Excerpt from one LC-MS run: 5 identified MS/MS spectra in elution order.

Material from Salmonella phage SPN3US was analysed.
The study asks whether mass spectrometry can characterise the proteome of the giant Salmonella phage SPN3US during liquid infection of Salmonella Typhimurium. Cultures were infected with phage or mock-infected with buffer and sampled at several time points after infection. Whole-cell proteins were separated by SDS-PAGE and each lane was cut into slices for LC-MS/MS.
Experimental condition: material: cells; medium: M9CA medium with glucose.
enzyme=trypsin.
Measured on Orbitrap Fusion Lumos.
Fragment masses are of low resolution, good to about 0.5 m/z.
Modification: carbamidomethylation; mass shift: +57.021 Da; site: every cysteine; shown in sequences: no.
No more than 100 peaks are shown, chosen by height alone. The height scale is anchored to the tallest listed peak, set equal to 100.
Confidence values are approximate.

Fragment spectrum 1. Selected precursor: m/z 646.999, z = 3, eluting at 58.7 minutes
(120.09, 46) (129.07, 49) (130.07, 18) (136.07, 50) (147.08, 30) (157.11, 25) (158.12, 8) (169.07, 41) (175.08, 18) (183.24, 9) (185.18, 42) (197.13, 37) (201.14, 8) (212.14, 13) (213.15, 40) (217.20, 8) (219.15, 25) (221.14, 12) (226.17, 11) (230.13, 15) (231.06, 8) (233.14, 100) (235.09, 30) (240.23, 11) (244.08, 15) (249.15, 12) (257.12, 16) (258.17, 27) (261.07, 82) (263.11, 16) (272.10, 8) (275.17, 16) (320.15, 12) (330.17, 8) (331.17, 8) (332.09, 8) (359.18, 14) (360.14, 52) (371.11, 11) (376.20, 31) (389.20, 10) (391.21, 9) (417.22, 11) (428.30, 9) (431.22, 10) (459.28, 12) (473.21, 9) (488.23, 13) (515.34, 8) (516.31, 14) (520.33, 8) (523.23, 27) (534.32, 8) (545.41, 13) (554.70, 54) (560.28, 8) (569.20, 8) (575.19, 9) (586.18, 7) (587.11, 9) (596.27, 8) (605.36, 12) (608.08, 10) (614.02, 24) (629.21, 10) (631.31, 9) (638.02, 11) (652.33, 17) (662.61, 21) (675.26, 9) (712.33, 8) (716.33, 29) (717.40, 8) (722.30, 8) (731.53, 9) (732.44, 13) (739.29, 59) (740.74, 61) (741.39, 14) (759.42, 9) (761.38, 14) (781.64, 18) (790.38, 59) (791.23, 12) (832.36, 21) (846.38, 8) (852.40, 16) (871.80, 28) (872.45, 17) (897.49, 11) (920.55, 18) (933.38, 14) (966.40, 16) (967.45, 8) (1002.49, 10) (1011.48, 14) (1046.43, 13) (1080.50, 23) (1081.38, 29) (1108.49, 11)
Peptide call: VPYVGVDKDNLSEFTQK - 0.99
Cleavages seen: 15 of 16 | Order not shown by the fragments: V6-D7
Identified fragments: 120.09 immonium F, 129.07 y1-18, 136.07 immonium Y, 147.08 y1, 169.07 a2, 197.13 b2, 257.12 y2-18, 275.17 y2, 359.18 y3-17, 360.14 b3, 376.20 y3, 431.22 a4, 459.28 b4, 516.31 b5, 523.23 y4, 596.27 y10-18^2, 605.36 y10^2, 652.33 y5, 712.33 y12^2 or b7-18, 722.30 y6-17, 739.29 y6, 740.74 y13^2, 790.38 y14^2, 852.40 y7, 871.80 y15^2, 920.55 y16^2, 966.40 y8, 967.45 y8 13C, 1081.38 y9

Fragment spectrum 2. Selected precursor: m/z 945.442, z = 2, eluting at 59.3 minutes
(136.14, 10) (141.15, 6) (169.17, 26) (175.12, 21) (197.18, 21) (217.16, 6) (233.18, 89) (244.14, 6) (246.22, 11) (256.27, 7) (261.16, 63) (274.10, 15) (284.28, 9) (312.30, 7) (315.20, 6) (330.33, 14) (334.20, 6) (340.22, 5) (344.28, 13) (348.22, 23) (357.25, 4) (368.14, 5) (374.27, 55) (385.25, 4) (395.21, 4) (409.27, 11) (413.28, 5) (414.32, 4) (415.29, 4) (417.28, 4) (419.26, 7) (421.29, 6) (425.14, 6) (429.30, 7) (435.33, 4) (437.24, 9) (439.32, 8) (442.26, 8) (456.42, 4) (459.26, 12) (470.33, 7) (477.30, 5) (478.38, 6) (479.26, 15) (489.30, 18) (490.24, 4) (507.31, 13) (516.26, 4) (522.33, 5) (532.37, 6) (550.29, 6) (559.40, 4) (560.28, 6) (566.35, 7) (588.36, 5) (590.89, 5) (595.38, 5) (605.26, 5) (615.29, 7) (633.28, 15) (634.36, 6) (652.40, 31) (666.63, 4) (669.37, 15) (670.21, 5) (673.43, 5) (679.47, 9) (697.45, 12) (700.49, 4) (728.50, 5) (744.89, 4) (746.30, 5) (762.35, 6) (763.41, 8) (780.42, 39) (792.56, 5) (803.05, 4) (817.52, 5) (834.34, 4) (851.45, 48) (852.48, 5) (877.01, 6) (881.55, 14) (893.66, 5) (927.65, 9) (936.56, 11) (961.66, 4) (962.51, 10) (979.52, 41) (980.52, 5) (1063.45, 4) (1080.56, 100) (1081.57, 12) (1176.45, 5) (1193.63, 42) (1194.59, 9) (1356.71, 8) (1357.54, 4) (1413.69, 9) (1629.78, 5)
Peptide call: M[Oxidation]LSEGYITQAQYDQAR - 0.99
Cleavages seen: 14 of 15 | Order not shown by the fragments: M1-L2
Identified fragments: 136.14 immonium Y, 175.12 y1, 233.18 a2, 246.22 y2, 261.16 b2, 330.33 b3-18, 348.22 b3, 357.25 y3-17, 374.27 y3, 459.26 b4-18, 477.30 b4, 489.30 y4, 516.26 b5-18, 652.40 y5, 669.37 a6, 697.45 b6, 762.35 y6-18, 763.41 y6-17, 780.42 y6, 834.34 y7-17, 851.45 y7, 852.48 y7 13C, 936.56 p-18^2, 962.51 y8-17, 979.52 y8, 980.52 y8 13C, 1063.45 y9-17, 1080.56 y9, 1081.57 y9 13C, 1193.63 y10, 1194.59 y10 13C, 1356.71 y11, 1357.54 y11 13C, 1413.69 y12, 1629.78 y14

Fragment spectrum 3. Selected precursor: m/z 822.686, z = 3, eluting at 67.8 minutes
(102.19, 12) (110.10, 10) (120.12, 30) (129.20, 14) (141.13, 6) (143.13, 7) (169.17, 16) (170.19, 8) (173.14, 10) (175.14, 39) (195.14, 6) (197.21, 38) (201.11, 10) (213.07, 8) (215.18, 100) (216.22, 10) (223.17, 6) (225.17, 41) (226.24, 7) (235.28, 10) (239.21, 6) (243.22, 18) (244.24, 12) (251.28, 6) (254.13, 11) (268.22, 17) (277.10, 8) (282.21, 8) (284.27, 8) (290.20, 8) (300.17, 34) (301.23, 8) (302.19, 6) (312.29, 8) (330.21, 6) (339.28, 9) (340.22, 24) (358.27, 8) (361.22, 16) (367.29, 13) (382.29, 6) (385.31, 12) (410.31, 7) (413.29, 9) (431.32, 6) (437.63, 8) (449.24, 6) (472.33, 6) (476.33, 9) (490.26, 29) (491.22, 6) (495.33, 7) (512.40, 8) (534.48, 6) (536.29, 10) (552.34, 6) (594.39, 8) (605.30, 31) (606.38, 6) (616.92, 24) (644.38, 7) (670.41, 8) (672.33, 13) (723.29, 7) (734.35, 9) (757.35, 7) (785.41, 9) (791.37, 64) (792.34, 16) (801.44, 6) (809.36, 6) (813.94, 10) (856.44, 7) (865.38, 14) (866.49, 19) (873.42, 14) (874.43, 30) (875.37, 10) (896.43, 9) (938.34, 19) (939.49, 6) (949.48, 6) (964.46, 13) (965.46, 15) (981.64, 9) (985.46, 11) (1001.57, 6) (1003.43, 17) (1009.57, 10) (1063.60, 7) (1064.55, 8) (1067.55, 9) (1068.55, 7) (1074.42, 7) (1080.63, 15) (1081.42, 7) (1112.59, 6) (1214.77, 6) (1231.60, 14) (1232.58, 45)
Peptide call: EIDFGNTHLAETAEM[Oxidation]GEDEADR - 0.99
Cleavages seen: 12 of 21 | Order not shown by the fragments: E1-I2, G5-A13
Identified fragments: 110.10 immonium H, 120.12 immonium F, 175.14 y1, 215.18 a2, 225.17 b2-18, 243.22 b2, 290.20 y2, 330.21 a3, 340.22 b3-18, 358.27 b3, 361.22 y3, 472.33 y4-18, 490.26 y4, 491.22 y4 13C, 605.30 y5, 606.38 y5 13C, 734.35 y6, 791.37 y7, 792.34 y7 13C, 938.34 y8, 939.49 y8 13C, 981.64 y18^2, 1009.57 b9-18, 1067.55 y9, 1068.55 y9 13C, 1112.59 y20^2

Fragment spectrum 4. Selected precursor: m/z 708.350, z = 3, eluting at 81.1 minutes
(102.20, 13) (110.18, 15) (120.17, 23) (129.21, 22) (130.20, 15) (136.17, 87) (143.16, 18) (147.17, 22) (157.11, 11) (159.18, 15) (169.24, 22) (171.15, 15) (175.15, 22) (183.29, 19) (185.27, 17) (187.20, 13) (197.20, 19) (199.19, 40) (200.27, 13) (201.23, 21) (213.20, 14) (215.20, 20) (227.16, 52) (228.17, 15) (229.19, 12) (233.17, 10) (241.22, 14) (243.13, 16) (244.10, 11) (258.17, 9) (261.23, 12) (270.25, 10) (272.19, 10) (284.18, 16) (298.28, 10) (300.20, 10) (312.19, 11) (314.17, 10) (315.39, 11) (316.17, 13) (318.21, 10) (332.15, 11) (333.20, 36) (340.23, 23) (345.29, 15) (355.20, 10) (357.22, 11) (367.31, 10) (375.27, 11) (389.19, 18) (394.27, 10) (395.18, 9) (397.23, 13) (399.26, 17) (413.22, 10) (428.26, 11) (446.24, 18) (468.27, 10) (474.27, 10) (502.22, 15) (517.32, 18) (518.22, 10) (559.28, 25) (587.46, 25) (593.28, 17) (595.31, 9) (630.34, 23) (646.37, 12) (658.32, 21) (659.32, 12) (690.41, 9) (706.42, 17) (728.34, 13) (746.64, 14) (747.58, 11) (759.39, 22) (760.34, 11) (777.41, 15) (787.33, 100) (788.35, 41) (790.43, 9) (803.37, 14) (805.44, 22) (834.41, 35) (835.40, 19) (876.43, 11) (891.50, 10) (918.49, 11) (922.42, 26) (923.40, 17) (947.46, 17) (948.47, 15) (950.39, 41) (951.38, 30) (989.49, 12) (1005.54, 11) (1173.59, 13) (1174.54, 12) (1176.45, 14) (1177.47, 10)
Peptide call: RLECVEYPELGMEAIWK - 0.99
Cleavages seen: 14 of 16 | Order not shown by the fragments: R1-L2, P8-E9
Identified fragments: 136.17 immonium Y, 147.17 y1, 159.18 immonium W, 270.25 b2, 316.17 y2-17, 333.20 y2, 394.27 b6^2, 399.26 b3, 428.26 y3-18, 446.24 y3, 474.27 y8^2, 517.32 y4, 559.28 b4, 587.46 y10^2, 630.34 a5, 646.37 y5, 658.32 b5, 759.39 y6-18 or a6, 777.41 y6, 787.33 b6, 788.35 b6 13C, 834.41 y7, 835.40 y7 13C, 947.46 y8, 950.39 b7, 951.38 b7 13C, 1173.59 y10, 1176.45 b9, 1177.47 b9 13C

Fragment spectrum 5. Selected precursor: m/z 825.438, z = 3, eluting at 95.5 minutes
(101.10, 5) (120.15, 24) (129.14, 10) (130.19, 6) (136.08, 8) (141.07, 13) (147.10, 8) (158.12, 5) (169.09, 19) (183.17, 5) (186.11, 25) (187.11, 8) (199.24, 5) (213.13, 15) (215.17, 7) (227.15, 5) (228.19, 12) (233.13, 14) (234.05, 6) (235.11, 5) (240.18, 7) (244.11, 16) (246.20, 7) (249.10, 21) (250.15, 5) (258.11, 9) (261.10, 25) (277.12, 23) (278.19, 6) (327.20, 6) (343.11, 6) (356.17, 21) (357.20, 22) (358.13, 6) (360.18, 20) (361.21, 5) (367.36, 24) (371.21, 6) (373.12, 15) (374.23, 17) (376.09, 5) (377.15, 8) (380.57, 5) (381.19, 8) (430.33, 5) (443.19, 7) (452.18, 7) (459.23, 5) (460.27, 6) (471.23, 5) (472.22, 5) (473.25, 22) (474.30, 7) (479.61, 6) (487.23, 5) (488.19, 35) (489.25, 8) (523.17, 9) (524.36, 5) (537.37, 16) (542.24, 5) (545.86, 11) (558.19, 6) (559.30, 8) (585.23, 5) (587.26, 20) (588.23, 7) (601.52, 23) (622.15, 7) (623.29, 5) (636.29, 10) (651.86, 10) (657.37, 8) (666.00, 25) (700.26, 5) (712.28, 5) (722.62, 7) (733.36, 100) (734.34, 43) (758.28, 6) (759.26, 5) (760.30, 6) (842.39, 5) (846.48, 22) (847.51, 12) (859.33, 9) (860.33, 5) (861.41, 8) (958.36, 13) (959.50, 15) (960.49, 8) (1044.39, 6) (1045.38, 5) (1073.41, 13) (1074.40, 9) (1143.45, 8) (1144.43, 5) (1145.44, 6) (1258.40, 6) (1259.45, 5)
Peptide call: ANPDYLRDVVDQELLPYVQVK - 0.99
Cleavages seen: 11 of 20 | Order not shown by the fragments: A1-N2, P3-V9, D11-E13
Identified fragments: 129.14 y1-18, 136.08 immonium Y, 147.10 y1, 158.12 a2, 169.09 b2-17, 186.11 b2, 246.20 y2, 356.17 y3-18, 357.20 y3-17, 358.13 y3-17 13C, 367.36 y6^2, 374.23 y3, 381.19 b4-17, 473.25 y4, 474.30 y4 13C, 523.17 b9^2, 636.29 y5, 733.36 y6, 734.34 y6 13C, 758.28 b13^2, 846.48 y7, 847.51 y7 13C, 959.50 y8, 960.49 y8 13C, 1044.39 b9, 1045.38 b9 13C, 1143.45 b10, 1144.43 b10 13C